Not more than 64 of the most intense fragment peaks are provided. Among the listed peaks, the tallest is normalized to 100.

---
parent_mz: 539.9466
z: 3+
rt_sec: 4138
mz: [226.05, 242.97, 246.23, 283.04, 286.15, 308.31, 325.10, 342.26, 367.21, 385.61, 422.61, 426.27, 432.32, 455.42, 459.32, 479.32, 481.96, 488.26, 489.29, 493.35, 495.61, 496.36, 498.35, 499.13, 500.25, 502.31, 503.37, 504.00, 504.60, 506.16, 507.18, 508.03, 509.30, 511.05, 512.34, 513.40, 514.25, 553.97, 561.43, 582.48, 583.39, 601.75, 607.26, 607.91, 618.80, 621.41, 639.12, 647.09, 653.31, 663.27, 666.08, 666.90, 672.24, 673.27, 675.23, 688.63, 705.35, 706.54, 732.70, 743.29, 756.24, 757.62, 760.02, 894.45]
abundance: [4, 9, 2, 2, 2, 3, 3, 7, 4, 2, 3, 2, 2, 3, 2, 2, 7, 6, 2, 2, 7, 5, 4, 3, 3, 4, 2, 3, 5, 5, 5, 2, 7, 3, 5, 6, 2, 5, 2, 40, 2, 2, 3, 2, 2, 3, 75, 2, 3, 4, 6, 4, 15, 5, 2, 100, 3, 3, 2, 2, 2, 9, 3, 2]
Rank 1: NQVLGMLETAEKER (prob. 0.99)
Formula: C67H116N20O24S
Error: -0.8 ppm
Share of listed intensity explained: 55%
From protein: Olfactomedin-like protein 3 (OLFML3, Q25C36)
Organism: Gallus gallus
Precursor neutral mass: 1616.818 Da
Order not shown by the fragments: N1-Q2, M6-A10, K12-R14
Assigned peaks: [(688.63, "y12^2"), (639.12, "y11^2"), (582.48, "y10^2"), (242.97, "b2"), (342.26, "b3"), (512.34, "b5"), (455.42, "b4"), (432.32, "y3"), (561.43, "y4")]

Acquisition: Sample species: Gallus gallus. Recorded for this sample: strain: Lohmann Tradition laying hens; material: egg vitelline membrane; time: 28 days storage; treatment: storage at 4 °C. Digested with trypsin. Analysis was carried out on LTQ Orbitrap Velos. Fragments were measured at unit resolution, so match them within 0.5 m/z.